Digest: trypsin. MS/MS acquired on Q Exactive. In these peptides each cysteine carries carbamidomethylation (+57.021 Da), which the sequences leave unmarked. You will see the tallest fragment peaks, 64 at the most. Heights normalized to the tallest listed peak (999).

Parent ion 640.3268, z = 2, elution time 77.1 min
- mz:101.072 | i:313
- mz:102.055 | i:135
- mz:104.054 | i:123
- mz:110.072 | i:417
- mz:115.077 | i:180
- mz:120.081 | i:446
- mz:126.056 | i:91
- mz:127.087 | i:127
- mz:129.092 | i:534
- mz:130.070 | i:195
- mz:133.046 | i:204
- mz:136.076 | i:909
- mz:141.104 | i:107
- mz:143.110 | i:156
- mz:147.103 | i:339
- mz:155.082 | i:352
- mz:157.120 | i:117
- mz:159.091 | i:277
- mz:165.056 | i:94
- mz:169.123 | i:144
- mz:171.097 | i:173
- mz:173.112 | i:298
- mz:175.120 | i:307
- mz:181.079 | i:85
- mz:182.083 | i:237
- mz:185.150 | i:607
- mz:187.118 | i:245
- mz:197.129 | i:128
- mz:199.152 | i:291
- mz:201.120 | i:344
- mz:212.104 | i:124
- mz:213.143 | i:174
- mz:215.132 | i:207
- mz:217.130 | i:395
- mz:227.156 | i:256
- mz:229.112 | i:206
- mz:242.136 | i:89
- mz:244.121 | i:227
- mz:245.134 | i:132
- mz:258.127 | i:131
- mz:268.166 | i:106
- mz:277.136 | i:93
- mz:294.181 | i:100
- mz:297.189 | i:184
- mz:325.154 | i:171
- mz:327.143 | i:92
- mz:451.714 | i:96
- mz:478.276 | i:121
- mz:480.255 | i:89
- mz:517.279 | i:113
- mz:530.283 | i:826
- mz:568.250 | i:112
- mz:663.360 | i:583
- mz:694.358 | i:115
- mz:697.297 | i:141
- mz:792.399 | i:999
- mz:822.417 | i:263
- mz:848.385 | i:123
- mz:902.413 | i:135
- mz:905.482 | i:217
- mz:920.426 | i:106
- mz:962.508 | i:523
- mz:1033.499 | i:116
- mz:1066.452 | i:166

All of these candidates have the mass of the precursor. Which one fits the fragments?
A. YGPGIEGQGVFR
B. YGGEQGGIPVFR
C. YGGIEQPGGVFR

YGPGIEGQGVFR (A).

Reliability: 0.99
Marked peaks: imm Q at 101.072, imm E at 102.055, imm F at 120.081, imm Y at 136.076, y1 at 175.120, internal GPG at 212.104, internal PGI at 268.166, y4 at 478.276, y10^2 at 530.283, y6 at 663.360, y7 at 792.399, y8 at 905.482, y9 at 962.508